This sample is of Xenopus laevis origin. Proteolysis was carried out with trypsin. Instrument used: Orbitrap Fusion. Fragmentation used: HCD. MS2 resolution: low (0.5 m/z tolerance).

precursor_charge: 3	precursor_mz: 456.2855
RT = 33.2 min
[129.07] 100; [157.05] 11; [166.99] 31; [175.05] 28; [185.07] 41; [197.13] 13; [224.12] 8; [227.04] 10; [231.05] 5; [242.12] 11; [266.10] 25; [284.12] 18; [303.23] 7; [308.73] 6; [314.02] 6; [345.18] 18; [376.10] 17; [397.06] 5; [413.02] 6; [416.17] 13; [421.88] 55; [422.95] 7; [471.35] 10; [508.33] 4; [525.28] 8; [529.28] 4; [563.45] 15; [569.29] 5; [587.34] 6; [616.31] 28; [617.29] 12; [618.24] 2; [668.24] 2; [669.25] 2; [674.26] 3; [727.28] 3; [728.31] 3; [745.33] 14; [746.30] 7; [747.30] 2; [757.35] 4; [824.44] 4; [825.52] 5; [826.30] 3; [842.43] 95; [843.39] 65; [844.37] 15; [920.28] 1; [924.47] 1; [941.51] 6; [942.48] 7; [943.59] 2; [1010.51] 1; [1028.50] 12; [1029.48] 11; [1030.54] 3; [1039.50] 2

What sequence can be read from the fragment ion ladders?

Taking the precursor at m/z 456.2855 with its charge of 3+, we get a neutral mass of 1365.835 Da.

From the C-terminus, the y series, with water plus one proton (19.018) as its origin:
y1 175.05: +156.03 = R
y2 303.23: +128.18 = K/Q
y3 416.17: +112.94 = L/I
y4 529.28: +113.11 = L/I
y5 616.31: +87.03 = S
y6 745.33: +129.02 = E
y7 842.43: +97.10 = P
y8 941.51: +99.08 = V
y9 1028.50: +86.99 = S
Step from the last y ion to MH+: 338.34 = a gap of unknown composition

b series from the N-terminal end, starting value H+ (1.007):
b2 242.12: +241.11 = perhaps K/Q + L/I (order unknown)
b? 525.28: +283.16 = perhaps P + W (order unknown)

The complement of y 1028.50 lies 97.23 from b 242.12: P

Partial sequence: {241.11}PSVPESLL(K/Q)R. L = Leu or Ile.

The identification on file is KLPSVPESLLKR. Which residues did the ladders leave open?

241.11 = KL (calculated 241.179)
Its calculated mass is 1365.834 Da, and the precursor gives 1365.835.

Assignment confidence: 99%
Ions assigned: y(1)-H2O = 157.05, y(1) = 175.05, b(2)-H2O = 224.12, b(2) = 242.12, y(2) = 303.23, b(7)²⁺ or y(10)³⁺ = 376.10, y(3) = 416.17, y(7)²⁺ = 421.88, y(8)²⁺ = 471.35, b(5)-NH3 = 508.33, b(5) = 525.28, y(4) = 529.28, y(10)²⁺ = 563.45, y(5) = 616.31, y(5) 13C = 617.29, y(6) = 745.33, y(6) 13C = 746.30, y(7)-H2O = 824.44, y(7) = 842.43, y(7) 13C = 843.39, y(8) = 941.51, y(9) = 1028.50